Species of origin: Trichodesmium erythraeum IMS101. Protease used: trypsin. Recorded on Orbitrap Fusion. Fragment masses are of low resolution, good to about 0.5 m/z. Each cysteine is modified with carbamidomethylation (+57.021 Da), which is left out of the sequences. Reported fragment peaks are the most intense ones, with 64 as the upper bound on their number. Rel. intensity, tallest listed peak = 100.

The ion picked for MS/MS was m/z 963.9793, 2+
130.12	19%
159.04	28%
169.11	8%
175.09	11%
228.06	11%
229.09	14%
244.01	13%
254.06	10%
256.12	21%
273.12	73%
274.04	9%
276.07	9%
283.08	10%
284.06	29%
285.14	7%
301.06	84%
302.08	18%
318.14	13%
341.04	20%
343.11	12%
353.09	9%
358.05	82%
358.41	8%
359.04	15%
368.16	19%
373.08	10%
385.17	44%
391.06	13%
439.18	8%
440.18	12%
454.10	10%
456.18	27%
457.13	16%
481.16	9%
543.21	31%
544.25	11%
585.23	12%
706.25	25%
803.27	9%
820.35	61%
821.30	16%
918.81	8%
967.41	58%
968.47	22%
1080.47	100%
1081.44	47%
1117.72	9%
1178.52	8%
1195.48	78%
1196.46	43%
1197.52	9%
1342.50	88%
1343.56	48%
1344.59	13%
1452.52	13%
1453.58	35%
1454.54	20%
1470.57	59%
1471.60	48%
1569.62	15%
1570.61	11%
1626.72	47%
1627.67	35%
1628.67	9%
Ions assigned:
- 175.09: y1
- 385.17: y3
- 456.18: y4
- 543.21: y5
- 706.25: y6
- 820.35: y7
- 967.41: y8
- 1080.47: y9
- 1195.48: y10
- 1342.50: y11
- 1470.57: y12
- 1569.62: y13
- 1626.72: y14
- 301.06: b2
- 358.05: b3
- 457.13: b4
- 585.23: b5
- 368.16: y3-NH3
- 803.27: y7-NH3
- 1178.52: y10-NH3
- 283.08: b2-H2O
- 284.06: b2-NH3
- 341.04: b3-NH3
- 440.18: b4-NH3
- 273.12: a2
- 1453.58: b12-H2O or y12-NH3
- 159.04: W immonium
- 544.25: y5 iso1
- 821.30: y7 iso1
- 968.47: y8 iso1
- 1081.44: y9 iso1
- 1196.46: y10 iso1
- 1343.56: y11 iso1
- 1570.61: y13 iso1
- 1627.67: y14 iso1
Interpretation: NWGVQFDLFNYSAPLR
How sure: confident, 99%
PTMs: none; Chemical formula: C91H127N23O24; Explained intensity: 78%; Precursor neutral mass: 1925.944 Da